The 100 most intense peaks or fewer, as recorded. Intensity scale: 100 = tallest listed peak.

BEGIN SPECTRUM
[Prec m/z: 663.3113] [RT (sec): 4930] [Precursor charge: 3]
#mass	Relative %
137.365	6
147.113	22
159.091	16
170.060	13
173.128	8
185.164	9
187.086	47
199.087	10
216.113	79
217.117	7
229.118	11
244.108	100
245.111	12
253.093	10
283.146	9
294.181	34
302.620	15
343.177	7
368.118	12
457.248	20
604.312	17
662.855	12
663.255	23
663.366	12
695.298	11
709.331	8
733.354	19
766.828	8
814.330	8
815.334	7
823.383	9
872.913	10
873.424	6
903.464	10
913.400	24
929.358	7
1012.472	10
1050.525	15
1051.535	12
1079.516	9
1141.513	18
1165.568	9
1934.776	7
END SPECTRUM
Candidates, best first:
1. GWVIDDHDFAVEFYFK | 0.99
Mass error: -1.6 ppm
Cleavages seen: 12 of 15
Taxon: Aspergillus brasiliensis
Order not shown by the fragments: G1-W2, D6-H7, A10-V11
Fragment ions: 147.113 is y(1) | 159.091 is imm. W | 216.113 is a(2) | 217.117 is a(2) iso1 | 229.118 is int ID | 244.108 is b(2) | 245.111 is b(2) iso1 | 253.093 is int DH | 294.181 is y(2) | 343.177 is b(3) | 368.118 is int DDH | 457.248 is y(3) | 604.312 is y(4) | 709.331 is y(11) 2+ | 733.354 is y(5) | 766.828 is y(12) 2+ | 823.383 is b(7) | 872.913 is y(14) 2+ | 903.464 is y(7) | 1050.525 is y(8) | 1051.535 is y(8) iso1 | 1165.568 is y(9)

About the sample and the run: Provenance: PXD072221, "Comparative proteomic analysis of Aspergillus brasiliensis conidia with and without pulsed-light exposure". The material is from Aspergillus brasiliensis CBS 101740. Conditions of this sample: strain: CBS 101740; material: conidia; treatment: pulsed light; dose: 1.24 J/cm2. The digesting enzyme was trypsin. Instrument | Q Exactive HF.